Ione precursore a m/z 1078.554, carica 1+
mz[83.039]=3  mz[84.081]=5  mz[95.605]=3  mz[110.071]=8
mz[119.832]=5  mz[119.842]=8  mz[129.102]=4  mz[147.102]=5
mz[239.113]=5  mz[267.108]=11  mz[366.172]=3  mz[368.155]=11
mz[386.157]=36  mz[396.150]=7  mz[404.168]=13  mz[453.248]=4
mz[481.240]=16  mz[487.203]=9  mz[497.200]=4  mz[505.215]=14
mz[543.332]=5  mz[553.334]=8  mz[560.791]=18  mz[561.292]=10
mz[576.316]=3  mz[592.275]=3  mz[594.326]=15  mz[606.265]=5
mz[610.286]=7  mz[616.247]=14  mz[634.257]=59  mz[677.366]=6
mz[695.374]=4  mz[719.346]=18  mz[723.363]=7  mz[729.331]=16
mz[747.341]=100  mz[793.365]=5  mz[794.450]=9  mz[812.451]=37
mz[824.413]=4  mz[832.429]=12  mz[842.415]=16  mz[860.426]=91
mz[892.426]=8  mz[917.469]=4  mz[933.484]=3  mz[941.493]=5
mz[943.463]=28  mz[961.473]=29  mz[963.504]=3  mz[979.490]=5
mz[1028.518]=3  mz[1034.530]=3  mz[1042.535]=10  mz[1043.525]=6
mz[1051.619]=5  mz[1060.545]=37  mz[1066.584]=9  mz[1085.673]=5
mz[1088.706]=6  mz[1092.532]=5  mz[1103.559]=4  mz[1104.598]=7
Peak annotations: 812.451 -> y7, 941.493 -> y8, 267.108 -> b2, 404.168 -> b3, 505.215 -> b4, 634.257 -> b5, 747.341 -> b6, 860.426 -> b7, 961.473 -> b8, 487.203 -> b4-H2O, 616.247 -> b5-H2O, 729.331 -> b6-H2O, 842.415 -> b7-H2O, 943.463 -> b8-H2O, 239.113 -> a2, 606.265 -> a5, 719.346 -> a6, 832.429 -> a7, 933.484 -> a8, 1060.545 -> prec-H2O, 368.155 -> int EHT, 481.240 -> int HTEI, 497.200 -> int EHTE, 110.071 -> imm. H
Assignment: HEHTEILTV
Est. probability: 99%
Next best: none close
PTMs: none
Calculated mass: 1077.5455 Da
Explained intensity: 67%
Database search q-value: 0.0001
Protein match: Malignant T-cell-amplified sequence 2 (MCTS2, A0A3B3IRV3)
Position in protein: 56-64
Protein's organism: Homo sapiens
Stretches of unproven order: none

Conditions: The biological material was derived from Homo sapiens. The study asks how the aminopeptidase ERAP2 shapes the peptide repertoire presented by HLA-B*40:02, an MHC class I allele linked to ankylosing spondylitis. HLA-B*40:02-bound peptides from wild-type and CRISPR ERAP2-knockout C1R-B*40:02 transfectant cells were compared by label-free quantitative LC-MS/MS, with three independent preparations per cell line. Sample details: strain: HMy2.C1R transfected with HLA-B*40:02; material: B lymphoblastoid cells; extract: HLA class I-bound peptides (W6/32 immunoaffinity, acid elution). Protease: none. The measurements used Q Exactive as the mass spectrometer and HCD for fragmentation.